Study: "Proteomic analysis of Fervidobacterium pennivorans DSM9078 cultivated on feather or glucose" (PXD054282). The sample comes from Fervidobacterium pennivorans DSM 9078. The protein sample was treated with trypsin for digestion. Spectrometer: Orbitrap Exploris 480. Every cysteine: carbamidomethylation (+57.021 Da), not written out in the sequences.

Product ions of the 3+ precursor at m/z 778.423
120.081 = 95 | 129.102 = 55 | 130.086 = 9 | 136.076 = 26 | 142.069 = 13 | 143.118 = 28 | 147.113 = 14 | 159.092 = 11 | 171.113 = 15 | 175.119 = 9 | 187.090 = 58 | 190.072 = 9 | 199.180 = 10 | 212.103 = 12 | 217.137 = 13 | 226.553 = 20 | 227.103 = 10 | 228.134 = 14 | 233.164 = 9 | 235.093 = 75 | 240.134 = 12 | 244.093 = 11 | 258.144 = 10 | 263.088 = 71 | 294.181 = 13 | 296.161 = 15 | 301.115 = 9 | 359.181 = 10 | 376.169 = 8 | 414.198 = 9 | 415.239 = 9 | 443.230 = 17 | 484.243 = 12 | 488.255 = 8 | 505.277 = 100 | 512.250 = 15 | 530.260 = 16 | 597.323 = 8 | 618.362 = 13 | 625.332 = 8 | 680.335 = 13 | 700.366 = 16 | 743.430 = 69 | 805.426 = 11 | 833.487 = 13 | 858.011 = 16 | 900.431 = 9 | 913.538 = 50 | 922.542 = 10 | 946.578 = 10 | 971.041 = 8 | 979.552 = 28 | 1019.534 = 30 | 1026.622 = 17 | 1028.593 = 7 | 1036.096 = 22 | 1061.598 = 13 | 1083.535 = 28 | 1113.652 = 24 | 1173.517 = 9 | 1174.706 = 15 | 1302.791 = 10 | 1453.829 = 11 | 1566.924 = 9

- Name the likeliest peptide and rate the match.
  {"MMINEGLLEKLDLSKIPNFK": "99%"}

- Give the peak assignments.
  - 120.081: imm F
- 129.102: y1-H2O
- 130.086: y1-NH3
- 143.118: internal-GL-CO
- 147.113: y1
- 171.113: internal-GL
- 212.103: internal-PN
- 228.134: internal-IN
- 235.093: a2
- 240.134: internal-EK-H2O
- 244.093: internal-NE
- 258.144: internal-EK
- 263.088: b2
- 294.181: y2
- 301.115: internal-NEG
- 376.169: b3
- 414.198: internal-INEG
- 488.255: y4-NH3
- 505.277: y4
- 618.362: y5
- 833.487: y7
- 858.011: y15++
- 922.542: y16++
- 946.578: y8
- 971.041: y17-NH3++
- 979.552: y17++
- 1036.096: y18++
- 1061.598: y9
- 1302.791: y11